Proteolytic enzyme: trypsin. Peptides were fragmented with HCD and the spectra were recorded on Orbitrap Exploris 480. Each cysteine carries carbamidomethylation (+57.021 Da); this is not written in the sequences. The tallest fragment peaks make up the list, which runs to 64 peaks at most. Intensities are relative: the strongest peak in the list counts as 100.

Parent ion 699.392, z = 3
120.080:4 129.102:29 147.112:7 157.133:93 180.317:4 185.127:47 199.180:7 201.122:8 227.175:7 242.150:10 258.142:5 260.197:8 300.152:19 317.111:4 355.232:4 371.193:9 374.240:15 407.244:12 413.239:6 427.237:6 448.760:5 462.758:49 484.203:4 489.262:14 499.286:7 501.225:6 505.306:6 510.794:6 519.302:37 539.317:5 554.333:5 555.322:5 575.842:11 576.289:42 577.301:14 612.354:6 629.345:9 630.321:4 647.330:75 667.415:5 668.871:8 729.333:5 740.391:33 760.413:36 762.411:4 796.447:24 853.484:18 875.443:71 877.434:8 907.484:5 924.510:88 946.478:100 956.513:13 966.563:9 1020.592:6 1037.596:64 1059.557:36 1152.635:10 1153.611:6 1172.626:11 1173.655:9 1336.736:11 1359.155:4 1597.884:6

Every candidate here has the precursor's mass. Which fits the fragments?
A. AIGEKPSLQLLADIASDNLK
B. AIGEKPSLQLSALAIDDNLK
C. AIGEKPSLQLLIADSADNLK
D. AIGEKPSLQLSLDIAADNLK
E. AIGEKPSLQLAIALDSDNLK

Final answer: A, AIGEKPSLQLLADIASDNLK. Match counts for b and y ions: 24 for A, 16 for B, 19 for C, 16 for D and 18 for E.

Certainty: 99%
Identified fragments: 147.112 y1; 260.197 y2; 374.240 y3; 489.262 y4; 576.289 y5; 647.330 y6; 760.413 y7; 875.443 y8; 946.478 y9; 1059.557 y10; 1172.626 y11; 1597.884 y15; 956.513 y18++; 185.127 b2; 242.150 b3; 371.193 b4; 499.286 b5; 796.447 b8; 924.510 b9; 462.758 b9++; 1037.596 b10; 519.302 b10++; 575.842 b11++; 1336.736 b13; 668.871 b13++; 129.102 y1-H2O; 907.484 b9-NH3; 510.794 b10-NH3++; 157.133 a2; 199.180 internal LL-CO; 201.122 internal SL; 227.175 internal LL; 258.142 internal EK; 300.152 internal IGE; 355.232 internal LQL; 413.239 internal LLAD; 539.317 internal PSLQL